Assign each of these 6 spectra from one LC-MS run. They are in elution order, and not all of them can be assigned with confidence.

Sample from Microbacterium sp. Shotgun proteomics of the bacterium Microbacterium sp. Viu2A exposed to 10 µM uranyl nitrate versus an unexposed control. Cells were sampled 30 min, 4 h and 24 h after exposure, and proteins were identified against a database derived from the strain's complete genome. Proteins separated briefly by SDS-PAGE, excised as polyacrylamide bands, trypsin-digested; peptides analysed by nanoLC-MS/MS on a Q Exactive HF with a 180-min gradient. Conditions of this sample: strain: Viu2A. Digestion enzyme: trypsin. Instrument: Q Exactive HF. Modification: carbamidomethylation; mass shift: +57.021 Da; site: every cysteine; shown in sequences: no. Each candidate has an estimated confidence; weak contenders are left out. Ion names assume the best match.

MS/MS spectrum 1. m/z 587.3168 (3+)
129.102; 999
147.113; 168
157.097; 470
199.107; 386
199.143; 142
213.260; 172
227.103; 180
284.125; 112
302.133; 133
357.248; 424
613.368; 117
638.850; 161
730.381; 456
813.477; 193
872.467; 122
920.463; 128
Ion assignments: 147.113 [y1 +K] | 357.248 [y3 +PL] | 613.368 [y6 +AGQ] | 813.477 [y8 +TV] | 638.850 [y13²⁺] | 157.097 [b2 +GV] | 129.102 [a2] | 199.107 [internal-TP] | 227.103 [internal-PE] | 284.125 [internal-EPG]
Suggested sequence: GVTPEPGAHTTVAGQPLK (confidence 0.90)
PTMs: none; Calculated monoisotopic mass: 1758.9264 Da; Mass error: +1.2 ppm; Bonds covered: 6 of 17; Protein: Methionyl-tRNA formyltransferase (fmt, A0AAD3X869); Order not fixed by the main ion series: G1-V2, T3-E5, P6-T10, T11-V12, A13-Q15, P16-L17

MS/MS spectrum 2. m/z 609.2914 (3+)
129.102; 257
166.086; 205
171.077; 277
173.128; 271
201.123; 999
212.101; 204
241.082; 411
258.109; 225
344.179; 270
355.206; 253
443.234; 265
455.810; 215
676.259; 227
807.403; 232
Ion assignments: 355.206 [y3 +AHK] | 807.403 [y7] | 129.102 [y1-H2O] | 241.082 [b2-H2O] | 344.179 [a3]
Suggested sequence: (ac)-TDISTSAAETHVTDAHK (confidence 0.60)

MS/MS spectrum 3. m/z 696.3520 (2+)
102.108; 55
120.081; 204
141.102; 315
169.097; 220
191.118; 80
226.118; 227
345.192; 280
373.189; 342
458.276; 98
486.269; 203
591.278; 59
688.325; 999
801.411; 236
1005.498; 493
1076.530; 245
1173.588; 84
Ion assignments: 591.278 [y5] | 688.325 [y6 +P] | 801.411 [y7 +L] | 1005.498 [y9 +GF] | 1076.530 [y10 +A] | 1173.588 [y11 +P] | 191.118 [a2] | 141.102 [internal-AP-CO] | 169.097 [internal-AP] | 226.118 [internal-PAG] | 373.189 [internal-PAGF] | 486.269 [internal-PAGFL] | 120.081 [F immonium]
Suggested sequence: FAPAGFLPSAEER (confidence 0.99)
PTMs: none; Calculated monoisotopic mass: 1390.6881 Da; Mass error: +1.0 ppm; Bonds covered: 6 of 12; Order not fixed by the main ion series: F1-A2, G5-F6, S9-R13

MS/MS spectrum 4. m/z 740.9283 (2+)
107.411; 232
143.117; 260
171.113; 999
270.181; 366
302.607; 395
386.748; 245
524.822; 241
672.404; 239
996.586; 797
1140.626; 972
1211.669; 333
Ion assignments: 672.404 [y6] | 996.586 [y9 +PNL] | 1140.626 [y11 +SG] | 1211.669 [y12 +A] | 171.113 [b2 +VA] | 270.181 [b3 +V] | 143.117 [a2]
Suggested sequence: VAVASGPNLALEIAR (confidence 0.90)
PTMs: none; Calculated monoisotopic mass: 1479.8409 Da; Mass error: +0.8 ppm; Bonds covered: 5 of 14; Protein: Glycerol-3-phosphate dehydrogenase [NAD(P)+] (gpsA, A0AAJ5SL08); Order not fixed by the main ion series: V1-A2, S5-G6, P7-L9, A10-R15

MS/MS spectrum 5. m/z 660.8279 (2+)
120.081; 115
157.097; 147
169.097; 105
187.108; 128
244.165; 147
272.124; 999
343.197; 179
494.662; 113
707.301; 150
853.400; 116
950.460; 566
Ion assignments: 244.165 [y2 +PK] | 853.400 [y7] | 950.460 [y8 +P] | 157.097 [b2 +VG] | 272.124 [b3 +D] | 169.097 [internal-PA] | 707.301 [internal-PAFDFE] | 120.081 [F immonium]
Suggested sequence: VGDVPAFDFEPK (confidence 0.90)
PTMs: none; Calculated monoisotopic mass: 1319.6398 Da; Mass error: +1.1 ppm; Bonds covered: 5 of 11; Protein: Serine--tRNA ligase (serS, A0AAD3X2E1); Order not fixed by the main ion series: V1-G2, A6-E10, P11-K12

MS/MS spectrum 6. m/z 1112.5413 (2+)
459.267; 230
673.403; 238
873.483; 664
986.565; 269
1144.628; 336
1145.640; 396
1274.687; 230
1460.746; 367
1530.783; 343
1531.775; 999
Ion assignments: 459.267 [y4] | 673.403 [y6 +TI] | 873.483 [y8 +AE] | 986.565 [y9 +I] | 1144.628 [y11 +SA] | 1530.783 [y15] | 1145.640 [y11 M+1]
Suggested sequence: DYTNSIADAESAIAETIGNLR (confidence 0.90)
PTMs: none; Calculated monoisotopic mass: 2223.0655 Da; Mass error: +1.1 ppm; Bonds covered: 6 of 20; Order not fixed by the main ion series: D1-I6, A7-E10, S11-A12, A14-E15, T16-I17, G18-R21